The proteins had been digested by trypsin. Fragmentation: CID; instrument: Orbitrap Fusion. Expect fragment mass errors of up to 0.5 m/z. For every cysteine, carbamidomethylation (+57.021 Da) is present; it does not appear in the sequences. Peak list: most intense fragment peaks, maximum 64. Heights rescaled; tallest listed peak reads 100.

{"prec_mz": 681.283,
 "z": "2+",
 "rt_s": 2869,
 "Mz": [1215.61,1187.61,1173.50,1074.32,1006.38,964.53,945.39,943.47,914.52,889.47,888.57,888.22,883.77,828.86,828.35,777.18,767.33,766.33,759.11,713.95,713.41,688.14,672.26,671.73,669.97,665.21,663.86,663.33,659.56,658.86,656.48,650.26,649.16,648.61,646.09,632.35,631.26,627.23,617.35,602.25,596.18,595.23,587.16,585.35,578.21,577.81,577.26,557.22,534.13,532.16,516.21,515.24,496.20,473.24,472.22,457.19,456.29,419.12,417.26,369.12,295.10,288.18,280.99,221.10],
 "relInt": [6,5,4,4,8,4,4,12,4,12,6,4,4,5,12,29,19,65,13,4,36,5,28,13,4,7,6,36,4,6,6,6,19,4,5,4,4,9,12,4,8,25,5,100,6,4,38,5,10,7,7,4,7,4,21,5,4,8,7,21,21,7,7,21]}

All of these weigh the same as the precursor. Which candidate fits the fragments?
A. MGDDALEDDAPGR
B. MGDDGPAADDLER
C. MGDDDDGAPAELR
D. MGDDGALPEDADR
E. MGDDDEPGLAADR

Pick C, MGDDDDGAPAELR.

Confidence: high, 99%
Fragment ions:
288.18,y2+
417.26,y3+
585.35,y5+
656.48,y6+
713.41,y7+
828.35,y8+
943.47,y9+
472.22,y9++
1173.50,y11+
419.12,b4+
534.13,b5+
649.16,b6+
777.18,b8+
945.39,b10+
1074.32,b11+
516.21,b5-H2O+
631.26,b6-H2O+
688.14,b7-H2O+
759.11,b8-H2O+
672.26,precursor-H2O++
650.26,b6+ 13C